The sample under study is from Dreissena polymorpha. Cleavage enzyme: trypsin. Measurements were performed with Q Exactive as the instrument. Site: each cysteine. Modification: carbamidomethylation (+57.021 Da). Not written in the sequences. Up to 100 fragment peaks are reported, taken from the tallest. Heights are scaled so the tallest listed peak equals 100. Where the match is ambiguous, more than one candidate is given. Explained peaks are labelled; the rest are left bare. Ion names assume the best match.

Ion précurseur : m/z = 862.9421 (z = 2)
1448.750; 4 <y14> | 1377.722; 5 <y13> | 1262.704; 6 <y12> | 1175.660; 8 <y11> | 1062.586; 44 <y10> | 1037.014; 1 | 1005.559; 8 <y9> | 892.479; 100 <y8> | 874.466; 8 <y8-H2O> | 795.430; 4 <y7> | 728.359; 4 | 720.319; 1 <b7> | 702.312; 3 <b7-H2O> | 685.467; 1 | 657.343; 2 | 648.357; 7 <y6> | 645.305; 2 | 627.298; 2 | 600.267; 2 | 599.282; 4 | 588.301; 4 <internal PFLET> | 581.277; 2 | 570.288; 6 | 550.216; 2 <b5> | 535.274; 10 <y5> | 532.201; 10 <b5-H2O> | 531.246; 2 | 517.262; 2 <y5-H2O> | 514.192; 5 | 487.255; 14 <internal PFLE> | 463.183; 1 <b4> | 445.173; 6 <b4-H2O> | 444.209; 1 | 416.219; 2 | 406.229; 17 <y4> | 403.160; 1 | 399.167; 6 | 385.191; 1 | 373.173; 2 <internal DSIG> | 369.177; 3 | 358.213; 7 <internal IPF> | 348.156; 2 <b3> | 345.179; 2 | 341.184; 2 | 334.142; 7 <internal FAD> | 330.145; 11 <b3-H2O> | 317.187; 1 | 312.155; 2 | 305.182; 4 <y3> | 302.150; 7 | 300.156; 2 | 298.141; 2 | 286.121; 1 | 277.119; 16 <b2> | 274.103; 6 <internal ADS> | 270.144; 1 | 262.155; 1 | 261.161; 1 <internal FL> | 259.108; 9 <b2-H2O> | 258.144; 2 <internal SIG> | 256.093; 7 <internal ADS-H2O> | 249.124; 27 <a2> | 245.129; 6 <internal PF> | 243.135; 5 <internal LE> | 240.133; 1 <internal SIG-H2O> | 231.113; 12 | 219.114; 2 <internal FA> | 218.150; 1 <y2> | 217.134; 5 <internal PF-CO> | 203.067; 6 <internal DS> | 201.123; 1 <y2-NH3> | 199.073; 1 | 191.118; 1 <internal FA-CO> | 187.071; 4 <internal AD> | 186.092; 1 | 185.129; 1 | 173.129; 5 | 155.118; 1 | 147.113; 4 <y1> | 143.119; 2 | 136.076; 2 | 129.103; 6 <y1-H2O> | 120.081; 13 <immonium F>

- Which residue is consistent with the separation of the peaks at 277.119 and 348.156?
  That is a gap of 71.037, so it matches alanine (A) (residue mass 71.037).

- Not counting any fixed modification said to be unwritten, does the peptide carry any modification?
  No modification to report.

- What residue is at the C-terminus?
  Lysine [K].

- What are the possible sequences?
  EFADSIGIPFLETSAK
How sure: high, 99%

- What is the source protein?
  Uncharacterized protein (DPMN_097179, A0A9D4LA33), residues 133 to 148.

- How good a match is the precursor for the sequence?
  With a calculated m/z of 862.9407, the error comes to +1.6 ppm.